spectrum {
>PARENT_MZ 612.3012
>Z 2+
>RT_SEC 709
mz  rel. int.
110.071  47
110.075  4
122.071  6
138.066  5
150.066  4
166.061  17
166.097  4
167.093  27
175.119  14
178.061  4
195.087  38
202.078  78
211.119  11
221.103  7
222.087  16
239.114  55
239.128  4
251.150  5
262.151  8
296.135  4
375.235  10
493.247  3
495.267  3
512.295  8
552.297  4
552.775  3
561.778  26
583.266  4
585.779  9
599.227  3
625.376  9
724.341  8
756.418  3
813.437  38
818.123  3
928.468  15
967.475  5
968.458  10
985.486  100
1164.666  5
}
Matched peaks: 175.119 y1 +R; 262.151 y2 +S; 375.235 y3 +I; 512.295 y4 +H; 625.376 y5 +I; 756.418 y6 +M; 813.437 y7 +G; 928.468 y8 +D; 985.486 y9 +G; 493.247 y9(2+); 561.778 y10(2+) +H; 239.114 b2 +TH; 296.135 b3 +G; 599.227 b6 +DGM; 495.267 y4-NH3; 967.475 y9-H2O; 968.458 y9-NH3; 552.775 y10-H2O(2+); 221.103 b2-H2O; 211.119 a2; 167.093 int HG-CO; 195.087 int HG; 251.150 int IH; 110.071 immonium H
Sequence: THGDGMIHISR (99%)
Elemental formula: C50H82N18O16S | Precursor mass error: +0.1 ppm | Bond coverage: 10 of 10 | Precursor neutral mass: 1222.588 Da

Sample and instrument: The sample was prepared from Chryseobacterium sp. P567. Experimental condition: strain: WX1; material: cells; time: 24 h; medium: doxycycline degradation medium. For digestion, trypsin was used. The mass spectrometer used was Orbitrap Exploris 480, with HCD as the fragmentation method.